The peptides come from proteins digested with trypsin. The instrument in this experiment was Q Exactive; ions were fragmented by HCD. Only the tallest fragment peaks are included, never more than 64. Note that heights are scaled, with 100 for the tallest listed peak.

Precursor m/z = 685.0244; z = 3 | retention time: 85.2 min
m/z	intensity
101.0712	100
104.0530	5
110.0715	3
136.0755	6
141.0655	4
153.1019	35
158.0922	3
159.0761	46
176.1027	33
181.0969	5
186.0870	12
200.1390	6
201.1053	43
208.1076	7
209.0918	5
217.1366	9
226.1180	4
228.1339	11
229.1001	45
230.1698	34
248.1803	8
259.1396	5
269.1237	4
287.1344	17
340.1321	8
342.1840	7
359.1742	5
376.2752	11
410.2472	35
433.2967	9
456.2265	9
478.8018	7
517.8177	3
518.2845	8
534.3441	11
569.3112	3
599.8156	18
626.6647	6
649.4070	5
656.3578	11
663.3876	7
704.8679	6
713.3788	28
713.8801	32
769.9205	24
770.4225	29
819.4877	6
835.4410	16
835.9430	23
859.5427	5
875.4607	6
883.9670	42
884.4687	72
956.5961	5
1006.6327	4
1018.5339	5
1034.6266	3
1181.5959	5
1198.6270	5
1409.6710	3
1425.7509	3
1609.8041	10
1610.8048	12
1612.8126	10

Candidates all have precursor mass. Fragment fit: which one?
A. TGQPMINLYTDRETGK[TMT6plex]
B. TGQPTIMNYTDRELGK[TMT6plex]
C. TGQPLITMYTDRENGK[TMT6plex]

It's A: TGQPMINLYTDRETGK[TMT6plex].

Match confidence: near certain, 99%
What each peak is: 101.07 (imm(Q)), 104.05 (imm(M)), 136.08 (imm(Y)), 141.07 (b2-H2O), 159.08 (b2), 230.17 (cleaved tag), 259.14 (a3), 269.12 (b3-H2O), 287.13 (b3), 342.18 (internal PMI), 359.17 (internal MIN), 376.28 (y1), 410.25 (y5^2), 433.30 (y2), 456.23 (internal PMIN), 518.28 (y7^2), 534.34 (y3), 569.31 (internal PMINL), 599.82 (y8^2), 656.36 (y9^2), 663.39 (y4), 704.87 (y10-NH3^2), 713.38 (y10^2), 713.88 (y10^2+i), 769.92 (y11^2), 770.42 (y11^2+i), 819.49 (y5), 835.44 (y12^2), 835.94 (y12^2+i), 875.46 (y13-NH3^2), 883.97 (y13^2), 884.47 (y13^2+i), 1018.53 (y7-NH3), 1181.60 (y8-NH3), 1198.63 (y8), 1425.75 (y10)